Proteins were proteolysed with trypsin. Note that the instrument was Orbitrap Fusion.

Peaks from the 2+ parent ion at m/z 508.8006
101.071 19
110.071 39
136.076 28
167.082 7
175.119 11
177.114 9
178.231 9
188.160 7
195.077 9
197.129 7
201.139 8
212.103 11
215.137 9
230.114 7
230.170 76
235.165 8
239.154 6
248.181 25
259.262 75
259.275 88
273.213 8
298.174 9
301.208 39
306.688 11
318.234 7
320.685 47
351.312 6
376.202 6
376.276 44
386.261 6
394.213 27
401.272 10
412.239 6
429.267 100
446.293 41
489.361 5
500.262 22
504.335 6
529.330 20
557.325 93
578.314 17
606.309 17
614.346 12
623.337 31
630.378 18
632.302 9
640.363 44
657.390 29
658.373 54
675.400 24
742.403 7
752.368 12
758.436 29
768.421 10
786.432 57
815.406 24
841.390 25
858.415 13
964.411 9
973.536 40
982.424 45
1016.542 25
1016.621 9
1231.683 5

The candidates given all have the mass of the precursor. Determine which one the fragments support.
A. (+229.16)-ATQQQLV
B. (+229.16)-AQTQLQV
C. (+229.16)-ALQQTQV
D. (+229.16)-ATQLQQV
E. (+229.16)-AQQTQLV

E
Matched b and y ions per candidate: 3 for A, 3 for B, 1 for C, 1 for D and 5 for E.

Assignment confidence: 0.85
Peak labels:
101.071 immonium Q
230.170 cleaved tag
273.213 a1+
301.208 b1+
401.272 a2+
412.239 b2-NH3+
429.267 b2+
529.330 a3+
557.325 b3+
630.378 a4+
640.363 b4-H2O+
658.373 b4+
758.436 a5+
768.421 b5-H2O+
786.432 b5+